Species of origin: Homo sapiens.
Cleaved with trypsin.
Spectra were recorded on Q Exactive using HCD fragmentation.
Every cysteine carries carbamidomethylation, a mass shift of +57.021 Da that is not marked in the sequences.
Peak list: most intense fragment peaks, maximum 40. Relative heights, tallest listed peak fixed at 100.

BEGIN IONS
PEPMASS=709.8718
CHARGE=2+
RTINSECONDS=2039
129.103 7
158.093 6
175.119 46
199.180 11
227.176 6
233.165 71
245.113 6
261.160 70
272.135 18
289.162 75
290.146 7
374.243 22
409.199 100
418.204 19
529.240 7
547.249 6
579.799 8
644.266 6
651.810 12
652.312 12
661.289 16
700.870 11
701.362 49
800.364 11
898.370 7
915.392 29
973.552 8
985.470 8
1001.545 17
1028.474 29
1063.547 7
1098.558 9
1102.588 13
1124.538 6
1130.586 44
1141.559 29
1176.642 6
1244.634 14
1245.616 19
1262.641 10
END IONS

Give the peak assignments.
y(1) +R = 175.119, y(2) +N = 289.162, y(3) +E = 418.204, y(4) +E = 547.249, y(5) +N = 661.289, y(6)(2+) +R = 409.199, y(9)(2+) +LIN[Deamidated] = 579.799, b(2) +FL = 261.160, b(3) +L = 374.243, b(8) = 1001.545, b(9) +E = 1130.586, b(10) +N = 1244.634, y(1)-17 = 158.093, y(2)-17 = 272.135, y(4)-18 = 529.240, y(5)-17 = 644.266, y(6)-17 = 800.364, y(7)-17 = 915.392, y(8)-17 = 1028.474, y(9)-17 = 1141.559, a(2) = 233.165, a(8) = 973.552, a(9) = 1102.588, precursor-18(2+) = 700.870, precursor-17(2+) = 701.362, LL-28 internal = 199.180, LL internal = 227.176

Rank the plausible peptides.
1. FLLIN[Deamidated]RNEENR: confident